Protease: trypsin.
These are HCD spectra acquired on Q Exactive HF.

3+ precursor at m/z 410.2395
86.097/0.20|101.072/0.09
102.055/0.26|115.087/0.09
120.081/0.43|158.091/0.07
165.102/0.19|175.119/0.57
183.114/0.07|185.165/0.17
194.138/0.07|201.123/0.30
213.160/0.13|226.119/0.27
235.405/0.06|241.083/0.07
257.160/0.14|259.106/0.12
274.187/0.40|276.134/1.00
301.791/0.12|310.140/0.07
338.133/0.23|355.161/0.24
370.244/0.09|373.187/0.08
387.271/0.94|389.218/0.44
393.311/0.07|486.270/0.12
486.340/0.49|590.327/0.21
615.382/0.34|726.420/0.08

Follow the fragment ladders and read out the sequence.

The 3+ precursor at m/z 410.2395 corresponds to a neutral mass of 1227.697 Da.

Here is the y series, read from the C-terminus and starting from water plus a proton (19.018):
y1 175.119: +156.101 = R
y2 274.187: +99.068 = V
y3 387.271: +113.084 = L/I
y4 486.340: +99.069 = V
y5 615.382: +129.042 = E
Subtract the last y ion from the whole peptide (MH+): 613.32 = unidentified residues

b ions in order from the N-terminus, measured from a proton (1.007):
b2 276.134: +275.127 = a gap (could be F + Q, or K + M(+15.99), in either order)
b3 389.218: +113.084 = L/I
b4 486.270: +97.052 = P

Between the cleavages of b 486.270 and y 615.382, by the precursor mass: 128.06 = Q

Reading, N- to C-terminus: [gap 275.127]LPQEVLVR (unresolved stretches are given as masses). L stands for leucine or isoleucine, which have the same mass.

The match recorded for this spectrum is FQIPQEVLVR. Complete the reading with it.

275.127 = FQ (calculated 275.127)
The whole peptide comes to 1227.698 Da, against 1227.697 measured.

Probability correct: 99%
Fragment ions: 86.10 [imm. L/I] | 101.07 [imm. Q] | 102.06 [imm. E] | 120.08 [imm. F] | 158.09 [y1-NH3] | 175.12 [y1] | 185.17 [internal-VL-CO] | 194.14 [y3^2+] | 213.16 [internal-VL] | 226.12 [internal-PQ] | 257.16 [y2-NH3] | 259.11 [b2-NH3] | 274.19 [y2] | 276.13 [b2] | 355.16 [internal-PQE] | 370.24 [y3-NH3] | 387.27 [y3] | 389.22 [b3] | 486.27 [b4] | 486.34 [y4] | 615.38 [y5] | 726.42 [y6-NH3]